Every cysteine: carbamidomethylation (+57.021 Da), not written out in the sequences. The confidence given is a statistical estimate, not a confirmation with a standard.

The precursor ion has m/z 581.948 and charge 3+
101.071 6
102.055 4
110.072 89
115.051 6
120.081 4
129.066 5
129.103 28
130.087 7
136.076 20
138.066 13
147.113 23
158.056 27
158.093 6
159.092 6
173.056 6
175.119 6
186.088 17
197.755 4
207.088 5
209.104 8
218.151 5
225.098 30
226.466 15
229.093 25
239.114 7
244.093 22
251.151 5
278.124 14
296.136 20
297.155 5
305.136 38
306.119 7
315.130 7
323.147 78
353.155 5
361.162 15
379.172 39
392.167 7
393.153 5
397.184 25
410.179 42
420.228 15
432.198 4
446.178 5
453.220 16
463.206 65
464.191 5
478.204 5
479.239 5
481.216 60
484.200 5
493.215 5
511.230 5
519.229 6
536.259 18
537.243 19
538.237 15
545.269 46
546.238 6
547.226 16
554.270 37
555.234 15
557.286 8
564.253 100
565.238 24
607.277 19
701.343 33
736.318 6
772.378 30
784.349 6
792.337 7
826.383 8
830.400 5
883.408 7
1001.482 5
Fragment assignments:
101.071,immonium Q
110.072,immonium H
129.103,y1-H2O
130.087,y1-NH3
136.076,immonium Y
147.113,y1
158.056,b1
218.151,y2
229.093,b2
353.155,internal AGSH
420.228,y4
479.239,b4
557.286,y5
701.343,y7
772.378,y8
826.383,b7-H2O
883.408,y9-NH3
1001.482,y10
ID: (carb)-NAIHTYTQAGSHMAAK, 85%; anything else, 15%
PTMs: carbamylation on the N-terminus | Elemental formula: C73H114N24O24S | Bonds covered: 10 of 15 | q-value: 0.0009 | From protein: Catalase (Cat, P24270) | Precursor neutral mass: 1742.822 Da | Order not fixed by the main ion series: I3-H4, T5-Y6, T7-Q8, G10-S11, M13-A14

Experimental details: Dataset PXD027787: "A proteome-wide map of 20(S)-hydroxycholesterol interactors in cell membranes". The sample material stems from Mus musculus. Sample details: strain: NIH3T3; material: cell lysate; extract: biotinylated 20(S)-hydroxycholesterol probe pulldown. Proteins were cut into peptides with trypsin. Ions fragmented via HCD.